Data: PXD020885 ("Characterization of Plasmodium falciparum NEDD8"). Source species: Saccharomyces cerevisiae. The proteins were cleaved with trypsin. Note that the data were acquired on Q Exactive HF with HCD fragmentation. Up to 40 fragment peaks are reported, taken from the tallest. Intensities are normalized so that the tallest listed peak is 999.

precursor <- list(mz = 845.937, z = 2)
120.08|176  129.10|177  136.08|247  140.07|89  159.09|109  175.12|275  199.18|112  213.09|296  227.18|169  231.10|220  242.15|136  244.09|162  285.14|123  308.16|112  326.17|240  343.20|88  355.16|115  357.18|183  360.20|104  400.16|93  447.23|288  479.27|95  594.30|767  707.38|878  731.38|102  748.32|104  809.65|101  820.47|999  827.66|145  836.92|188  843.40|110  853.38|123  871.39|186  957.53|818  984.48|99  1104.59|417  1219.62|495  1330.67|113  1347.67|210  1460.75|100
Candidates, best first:
1. ETLQDFHLIFSNAR	90%
Chemical formula: C76H115N21O23; Monoisotopic mass: 1689.8475 Da; Matched intensity: 85%; Cleavages seen: 11 of 13; Source protein: Transcription regulatory protein SNF2 (SNF2, P22082); Residues: 1615-1628; Protein's organism: Saccharomyces cerevisiae; Observed mass: 1689.859 Da
Identified fragments:
| m/z | ion |
|---|---|
| 820.47 | y7 |
| 707.38 | y6 |
| 957.53 | y8 |
| 594.30 | y5 |
| 1219.62 | y10 |
| 1104.59 | y9 |
| 213.09 | b2-H2O |
| 447.23 | y4 |
| 175.12 | y1 |
| 326.17 | b3-H2O |
| 231.10 | b2 |
| 1347.67 | y11 |
| 836.92 | parent-H2O²⁺ |
| 871.39 | b7 |
| 357.18 | int LQD |
| 120.08 | immonium F |
| 227.18 | int LI |
| 244.09 | int QD |
| 242.15 | int LQ |
| 285.14 | int FH |
| 853.38 | b7-H2O |
| 1330.67 | y11-NH3 |
| 199.18 | int LI-CO |
| 843.40 | a7 |
| 360.20 | y3 |
| 1460.75 | y12 |
| 984.48 | b8 |
| 479.27 | y8²⁺ |
| 400.16 | int DFH |